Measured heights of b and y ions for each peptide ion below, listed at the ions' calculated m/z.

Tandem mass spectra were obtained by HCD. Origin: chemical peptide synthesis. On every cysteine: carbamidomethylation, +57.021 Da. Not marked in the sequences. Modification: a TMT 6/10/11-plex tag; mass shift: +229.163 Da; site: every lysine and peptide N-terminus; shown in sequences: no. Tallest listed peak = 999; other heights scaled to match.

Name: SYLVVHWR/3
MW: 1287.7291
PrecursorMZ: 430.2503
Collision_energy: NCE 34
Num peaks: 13
175.119 230 y1
249.632 350 y3^2
299.166 90 y4^2
317.202 200 b1
348.701 20 y5^2
361.198 380 y2
480.266 879 b2
498.257 679 y3
593.350 999 b3
597.326 559 y4
692.418 470 b4
696.394 160 y5
791.486 80 b5

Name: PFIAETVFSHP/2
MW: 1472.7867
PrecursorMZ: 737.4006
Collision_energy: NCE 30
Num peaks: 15
116.071 70 y1
253.130 300 y2
340.162 160 y3
344.177 40 y6^2
474.291 70 b2
487.230 120 y4
587.375 160 b3
658.413 110 b4
679.869 599 b10^2
687.346 50 y6
787.455 310 b5
888.503 470 b6
987.571 679 b7
1134.640 539 b8
1221.672 999 b9

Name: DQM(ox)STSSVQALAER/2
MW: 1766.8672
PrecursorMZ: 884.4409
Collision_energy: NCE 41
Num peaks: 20
175.119 829 y1
304.162 70 y2
345.197 999 b1
375.199 140 y3
473.256 410 b2
488.283 120 y4
559.320 130 y5
620.291 60 b3
687.378 100 y6
707.323 30 b4
786.447 120 y7
808.371 40 b5
873.479 130 y8
895.403 30 b6
960.511 270 y9
982.435 60 b7
1061.559 250 y10
1081.503 30 b8
1148.591 230 y11
1209.562 10 b9